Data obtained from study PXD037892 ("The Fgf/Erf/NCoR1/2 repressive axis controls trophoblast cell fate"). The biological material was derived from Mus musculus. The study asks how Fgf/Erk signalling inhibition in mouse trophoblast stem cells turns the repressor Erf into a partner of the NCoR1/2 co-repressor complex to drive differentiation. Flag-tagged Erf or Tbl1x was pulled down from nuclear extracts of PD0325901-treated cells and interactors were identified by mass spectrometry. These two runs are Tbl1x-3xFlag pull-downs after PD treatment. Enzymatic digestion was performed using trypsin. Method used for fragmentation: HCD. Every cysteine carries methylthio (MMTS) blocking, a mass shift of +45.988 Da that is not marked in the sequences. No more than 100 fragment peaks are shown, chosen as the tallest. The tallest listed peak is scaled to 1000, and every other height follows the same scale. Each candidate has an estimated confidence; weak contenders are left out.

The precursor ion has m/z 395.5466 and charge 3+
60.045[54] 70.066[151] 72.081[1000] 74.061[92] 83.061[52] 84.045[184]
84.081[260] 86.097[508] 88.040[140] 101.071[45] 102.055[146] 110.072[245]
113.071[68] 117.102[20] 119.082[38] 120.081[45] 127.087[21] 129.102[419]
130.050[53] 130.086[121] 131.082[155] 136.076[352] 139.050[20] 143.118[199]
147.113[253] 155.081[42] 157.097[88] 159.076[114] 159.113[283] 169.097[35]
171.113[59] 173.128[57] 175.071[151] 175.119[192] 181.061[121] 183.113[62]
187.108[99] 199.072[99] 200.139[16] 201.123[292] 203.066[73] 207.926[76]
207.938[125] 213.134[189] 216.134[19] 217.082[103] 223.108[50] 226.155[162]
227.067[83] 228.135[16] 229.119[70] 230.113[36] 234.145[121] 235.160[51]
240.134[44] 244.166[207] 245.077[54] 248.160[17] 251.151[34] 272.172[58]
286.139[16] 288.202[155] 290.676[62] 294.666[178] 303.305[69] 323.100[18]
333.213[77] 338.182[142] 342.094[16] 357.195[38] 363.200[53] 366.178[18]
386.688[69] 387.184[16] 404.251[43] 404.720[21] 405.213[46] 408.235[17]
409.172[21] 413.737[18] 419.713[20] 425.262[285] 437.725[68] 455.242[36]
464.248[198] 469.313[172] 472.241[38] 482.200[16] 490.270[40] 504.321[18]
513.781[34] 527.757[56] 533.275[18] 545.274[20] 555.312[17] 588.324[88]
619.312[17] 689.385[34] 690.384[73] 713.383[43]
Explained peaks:
147.113 y1 +K
74.061 y1^2
234.145 y2 +S
333.213 y3 +V
464.248 y8^2
513.781 y9^2 +V
159.076 b2 +AS
129.102 y1-H2O
130.086 y1-NH3
216.134 y2-H2O
404.720 y7-H2O^2
405.213 y7-NH3^2
455.242 y8-H2O^2
240.134 b3-H2O
131.082 a2
366.178 DHI internal
482.200 TQDH internal
60.045 imm. S
72.081 imm. V
84.045 imm. Q-NH3
84.081 imm. K-NH3
86.097 imm. L/I
88.040 imm. D
101.071 imm. Q
110.072 imm. H
Peptide candidates:
- ASVTQDHIVSK [0.95]
Elemental formula: C50H85N15O18
Calculated mass: 1183.6197 Da
Matched intensity: 41%
Bonds covered: 5 of 10
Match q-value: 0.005
Protein match: Cell division cycle-associated protein 2 (Cdca2, Q14B71)